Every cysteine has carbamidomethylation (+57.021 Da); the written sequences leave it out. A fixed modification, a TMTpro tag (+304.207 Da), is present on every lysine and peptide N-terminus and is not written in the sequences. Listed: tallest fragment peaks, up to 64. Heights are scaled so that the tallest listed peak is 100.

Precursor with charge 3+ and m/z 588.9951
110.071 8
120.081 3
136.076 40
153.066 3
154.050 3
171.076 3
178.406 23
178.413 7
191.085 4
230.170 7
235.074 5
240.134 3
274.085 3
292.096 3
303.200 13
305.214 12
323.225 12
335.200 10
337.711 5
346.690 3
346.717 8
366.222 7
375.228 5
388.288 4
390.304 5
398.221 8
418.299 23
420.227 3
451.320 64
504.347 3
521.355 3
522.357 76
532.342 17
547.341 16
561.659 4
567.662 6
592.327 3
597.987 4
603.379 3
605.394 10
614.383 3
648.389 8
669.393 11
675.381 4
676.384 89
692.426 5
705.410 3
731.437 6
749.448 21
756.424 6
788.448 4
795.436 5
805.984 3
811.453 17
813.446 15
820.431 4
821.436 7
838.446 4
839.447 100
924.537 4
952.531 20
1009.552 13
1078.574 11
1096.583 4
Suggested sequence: LEEYLGSM[Oxidation]AK
Match probability: 99%
Alternative assignments: nothing close
Monoisotopic mass: 1763.9625 Da; Error: +0.6 ppm; Explained intensity: 78%; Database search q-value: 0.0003; From protein: Exocyst complex component 7 (EXOC7, Q9UPT5); Location: 109-118; Protein's organism: Homo sapiens; Observed mass: 1763.963 Da; Residues whose order the peaks leave open: none
Explained peaks: b4 = 839.447; b3 = 676.384; y2 = 522.357; y1 = 451.320; imm(Y) = 136.076; b1 = 418.299; y5-64 = 749.448; b5 = 952.531; a4 = 811.453; b2 = 547.341; y5 = 813.446; b6 = 1009.552; y3-64^2 = 303.200; intact tag = 305.214; y3 = 669.393; b7-18 = 1078.574; y3-64 = 605.394; y3^2 = 335.200; a3 = 648.389; y5-18^2 = 398.221; b4-18 = 821.436; y4 = 756.424; precursor-64^3 = 567.662; y4-64 = 692.426; internal SM[Oxidation] = 235.074; a1 = 390.304; y5-18 = 795.436; a5 = 924.537; b7 = 1096.583; internal GSM[Oxidation]-18 = 274.085; internal GSM[Oxidation] = 292.096; y2-18 = 504.347

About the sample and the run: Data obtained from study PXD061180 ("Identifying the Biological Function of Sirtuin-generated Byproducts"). The sample was sourced from Homo sapiens. Sample details: strain: HCT116; material: cell lysate; extract: soluble fraction after 48-58 °C heat gradient; multiplexed treatments: water control, O-acetyl-ADP-ribose, ADP-ribose, nicotinamide, NAD, AMP (1 mM each). The protease here was trypsin. Fragment spectra were generated by HCD and measured on Orbitrap Fusion Lumos.